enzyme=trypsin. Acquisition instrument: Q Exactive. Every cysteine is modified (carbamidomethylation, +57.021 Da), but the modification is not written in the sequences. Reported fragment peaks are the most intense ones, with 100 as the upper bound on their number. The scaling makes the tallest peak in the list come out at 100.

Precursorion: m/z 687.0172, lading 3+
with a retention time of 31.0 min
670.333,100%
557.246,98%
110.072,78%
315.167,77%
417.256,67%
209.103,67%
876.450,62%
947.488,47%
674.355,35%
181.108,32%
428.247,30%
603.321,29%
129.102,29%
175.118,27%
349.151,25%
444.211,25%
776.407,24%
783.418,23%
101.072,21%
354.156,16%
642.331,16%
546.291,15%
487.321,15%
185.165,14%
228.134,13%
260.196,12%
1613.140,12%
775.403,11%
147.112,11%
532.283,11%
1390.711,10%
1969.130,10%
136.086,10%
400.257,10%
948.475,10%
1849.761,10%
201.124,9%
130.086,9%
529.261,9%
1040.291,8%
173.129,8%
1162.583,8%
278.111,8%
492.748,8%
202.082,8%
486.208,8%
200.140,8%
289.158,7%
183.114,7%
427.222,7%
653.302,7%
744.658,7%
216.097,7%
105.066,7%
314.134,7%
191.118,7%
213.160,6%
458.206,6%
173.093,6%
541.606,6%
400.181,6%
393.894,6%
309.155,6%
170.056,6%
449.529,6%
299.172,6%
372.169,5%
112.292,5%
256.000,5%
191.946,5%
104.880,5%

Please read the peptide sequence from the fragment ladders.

In neutral form, the 3+ precursor at m/z 687.0172 has a mass of 2058.030 Da.

For the y series, read from the C-terminus and start from water plus a proton (19.018):
y1 175.118: +156.100 = R
y2 289.158: +114.040 = N
y3 417.256: +128.098 = K
y4 532.283: +115.027 = D
y5 603.321: +71.038 = A
y6 674.355: +71.034 = A
y7 775.403: +101.048 = T
y8 876.450: +101.047 = T
y9 947.488: +71.038 = A
y11 1162.583: +215.095 = possibly N + T, or Q + S
Step from the last y ion to MH+: 896.45 = an unresolved gap

Take a proton (1.007) as the start and read the b series from the N-terminus:
b2 209.103: +208.096 = possibly A + H
b3 372.169: +163.066 = Y
b4 486.208: +114.039 = N
b5 557.246: +71.038 = A
b6 670.333: +113.087 = L/I
b7 783.418: +113.085 = L/I

The complement of y 1162.583 lies 114.04 from b 783.418: N

The steps fix [208.096 Da]YNALLN[215.095 Da]ATTAADKNR, where a mass stands for residues that they leave open. I and L are not distinguished.

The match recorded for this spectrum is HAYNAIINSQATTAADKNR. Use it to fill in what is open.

HA weighs 208.096, for the gap of 208.096.
SQ weighs 215.091, for the gap of 215.095.
Peptide mass: 2058.024 Da (calculated).

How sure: confident
Fragment assignments: 175.118 -> y1; 289.158 -> y2; 417.256 -> y3; 532.283 -> y4; 603.321 -> y5; 674.355 -> y6; 775.403 -> y7; 876.450 -> y8; 947.488 -> y9; 1162.583 -> y11; 209.103 -> b2; 372.169 -> b3; 486.208 -> b4; 557.246 -> b5; 670.333 -> b6; 783.418 -> b7; 492.748 -> b9^2; 354.156 -> b3-H2O; 653.302 -> b6-NH3; 181.108 -> a2; 642.331 -> a6; 173.093 -> int. AT; 200.140 -> int. IN-CO; 202.082 -> int. NS; 216.097 -> int. SQ; 228.134 -> int. IN; 278.111 -> int. YN; 299.172 -> int. NAI; 315.167 -> int. INS; 349.151 -> int. AYN; 428.247 -> int. IINS; 101.072 -> immonium Q; 110.072 -> immonium H